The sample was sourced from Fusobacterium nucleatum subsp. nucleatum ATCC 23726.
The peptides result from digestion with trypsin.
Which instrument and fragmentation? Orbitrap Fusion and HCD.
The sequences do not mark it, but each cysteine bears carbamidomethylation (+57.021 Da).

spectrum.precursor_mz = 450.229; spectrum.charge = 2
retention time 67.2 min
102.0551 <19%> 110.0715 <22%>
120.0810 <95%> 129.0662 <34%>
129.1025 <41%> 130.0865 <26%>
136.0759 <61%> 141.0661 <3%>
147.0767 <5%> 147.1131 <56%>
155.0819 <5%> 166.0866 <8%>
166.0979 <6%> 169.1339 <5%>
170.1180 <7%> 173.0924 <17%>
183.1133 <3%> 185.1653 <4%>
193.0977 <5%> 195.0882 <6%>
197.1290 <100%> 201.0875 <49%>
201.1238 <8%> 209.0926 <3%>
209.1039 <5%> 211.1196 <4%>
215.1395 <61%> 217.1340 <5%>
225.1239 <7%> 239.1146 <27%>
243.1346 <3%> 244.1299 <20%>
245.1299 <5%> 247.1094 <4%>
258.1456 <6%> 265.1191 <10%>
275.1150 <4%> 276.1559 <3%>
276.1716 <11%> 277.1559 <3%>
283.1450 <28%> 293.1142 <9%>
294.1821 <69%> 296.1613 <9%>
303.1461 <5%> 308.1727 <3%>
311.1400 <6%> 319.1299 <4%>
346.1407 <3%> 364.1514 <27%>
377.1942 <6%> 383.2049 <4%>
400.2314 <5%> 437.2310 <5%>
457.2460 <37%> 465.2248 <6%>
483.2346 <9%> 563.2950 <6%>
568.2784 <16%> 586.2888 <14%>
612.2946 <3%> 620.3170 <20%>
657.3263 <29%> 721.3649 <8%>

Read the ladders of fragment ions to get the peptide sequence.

Precursor m/z 450.229, charge 2+, neutral mass 898.443 Da.

The y series goes from the C-terminus, and its starting value is water plus a proton (19.018):
y1 147.1131: +128.0953 = K
y2 294.1821: +147.0690 = F
y3 457.2460: +163.0639 = Y
y4 586.2888: +129.0428 = E
y5 657.3263: +71.0375 = A
Gap between the last y ion and the whole peptide (MH+): 242.12 = tentatively E + L/I, or K + N, order unknown

Together the steps give (242.12 Da)AEYFK, with each open stretch written as its mass.

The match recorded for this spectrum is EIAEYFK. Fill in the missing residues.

- EI: calculated 242.127, observed 242.12
Peptide mass: 898.444 Da (calculated).

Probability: 99%
Annotated peaks: 102.0551 [a1] | 120.0810 [F immonium] | 129.1025 [y1-H2O] | 130.0865 [y1-NH3] | 136.0759 [Y immonium] | 147.1131 [y1] | 173.0924 [internal AE-CO] | 201.0875 [internal AE] | 215.1395 [a2] | 225.1239 [b2-H2O] | 243.1346 [b2] | 265.1191 [internal EY-CO] | 276.1716 [y2-H2O] | 277.1559 [y2-NH3] | 283.1450 [internal YF-CO] | 293.1142 [internal EY] | 294.1821 [y2] | 296.1613 [b3-H2O] | 311.1400 [internal YF] | 346.1407 [internal AEY-H2O] | 364.1514 [internal AEY] | 377.1942 [y6-NH3^2+] | 457.2460 [y3] | 568.2784 [y4-H2O] | 586.2888 [y4] | 657.3263 [y5]